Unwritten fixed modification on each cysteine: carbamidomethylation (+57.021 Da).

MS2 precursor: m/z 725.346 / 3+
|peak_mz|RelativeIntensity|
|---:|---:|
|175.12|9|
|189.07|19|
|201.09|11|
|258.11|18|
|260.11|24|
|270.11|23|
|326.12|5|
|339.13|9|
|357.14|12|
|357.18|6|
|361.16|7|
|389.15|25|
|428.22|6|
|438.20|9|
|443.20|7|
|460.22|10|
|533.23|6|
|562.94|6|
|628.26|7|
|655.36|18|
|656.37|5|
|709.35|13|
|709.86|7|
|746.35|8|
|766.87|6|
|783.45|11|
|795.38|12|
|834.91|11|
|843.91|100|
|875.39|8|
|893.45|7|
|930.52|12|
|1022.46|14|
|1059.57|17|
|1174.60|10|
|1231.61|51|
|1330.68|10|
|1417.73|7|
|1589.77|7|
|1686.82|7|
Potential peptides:
1. MGAEVPGDSVGDEFKGYIFR (99%)
Modified residues: none
Theoretical neutral mass: 2173.0150 Da
Matched intensity: 79%
Cleavages seen: 15 of 19
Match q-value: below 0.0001
From protein: 40S ribosomal protein S6 (FUG_LOCUS541992, A0A4U9F5B6)
Location: 32-51
Neutral mass: 2173.016 Da
Fragment assignments:
175.12 → y1
655.36 → y5
783.45 → y6
930.52 → y7
1059.57 → y8
1174.60 → y9
1231.61 → y10
1330.68 → y11
1417.73 → y12
766.87 → y13^2
1589.77 → y14
795.38 → y14^2
1686.82 → y15
843.91 → y15^2
893.45 → y16^2
189.07 → b2
260.11 → b3
389.15 → b4
834.91 → y15-18^2
361.16 → a4
201.09 → internal AE
258.11 → internal GAE
270.11 → internal PGD
357.14 → internal PGDS
357.18 → internal GAEV

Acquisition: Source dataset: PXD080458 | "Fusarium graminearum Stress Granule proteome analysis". Biological source: Fusarium graminearum. Protease for the digest: trypsin. The experiment used Q Exactive as its mass spectrometer.